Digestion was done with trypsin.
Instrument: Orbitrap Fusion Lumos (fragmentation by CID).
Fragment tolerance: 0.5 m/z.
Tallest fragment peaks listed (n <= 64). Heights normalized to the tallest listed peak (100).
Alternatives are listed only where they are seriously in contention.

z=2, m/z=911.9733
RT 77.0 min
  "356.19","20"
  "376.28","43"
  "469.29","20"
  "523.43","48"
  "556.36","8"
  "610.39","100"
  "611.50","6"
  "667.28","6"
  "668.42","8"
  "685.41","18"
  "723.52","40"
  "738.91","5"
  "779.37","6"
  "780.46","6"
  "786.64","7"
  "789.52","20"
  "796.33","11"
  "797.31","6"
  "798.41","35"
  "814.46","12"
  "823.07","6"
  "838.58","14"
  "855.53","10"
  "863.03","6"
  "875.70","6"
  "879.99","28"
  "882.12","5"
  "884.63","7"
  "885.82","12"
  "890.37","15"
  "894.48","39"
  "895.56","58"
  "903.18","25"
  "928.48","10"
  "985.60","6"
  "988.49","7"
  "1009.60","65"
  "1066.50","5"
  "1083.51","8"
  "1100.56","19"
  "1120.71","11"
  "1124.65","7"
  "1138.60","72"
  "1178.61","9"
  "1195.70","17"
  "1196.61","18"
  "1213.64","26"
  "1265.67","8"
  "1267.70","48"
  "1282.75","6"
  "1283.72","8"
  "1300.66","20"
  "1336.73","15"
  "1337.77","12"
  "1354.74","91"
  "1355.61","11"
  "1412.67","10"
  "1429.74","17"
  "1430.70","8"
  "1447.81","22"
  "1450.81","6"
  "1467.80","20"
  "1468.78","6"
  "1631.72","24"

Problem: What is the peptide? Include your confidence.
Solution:
- INQLSEENGDLSFK[TMT6plex], almost certain

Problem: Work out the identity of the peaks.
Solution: {"356.19": "b3", "376.28": "y1", "469.29": "b4", "523.43": "y2", "556.36": "b5", "610.39": "y3", "611.50": "y3+i", "667.28": "b6-H2O", "668.42": "b6-NH3", "685.41": "b6", "723.52": "y4", "789.52": "y12-H2O²⁺", "798.41": "y12²⁺", "814.46": "b7", "838.58": "y5", "855.53": "y13²⁺", "895.56": "y6", "903.18": "parent-H2O²⁺", "928.48": "b8", "985.60": "b9", "1009.60": "y7", "1083.51": "b10-NH3", "1100.56": "b10", "1120.71": "y8-H2O", "1138.60": "y8", "1195.70": "b11-H2O", "1196.61": "b11-NH3", "1213.64": "b11", "1267.70": "y9", "1282.75": "b12-H2O", "1283.72": "b12-NH3", "1300.66": "b12", "1336.73": "y10-H2O", "1337.77": "y10-H2O+i", "1354.74": "y10", "1355.61": "y10+i", "1429.74": "b13-H2O", "1447.81": "b13", "1450.81": "y11-NH3", "1467.80": "y11", "1468.78": "y11+i"}

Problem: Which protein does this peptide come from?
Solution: Nuclear mitotic apparatus protein 1 (NUMA1, Q14980), residues 313 to 326.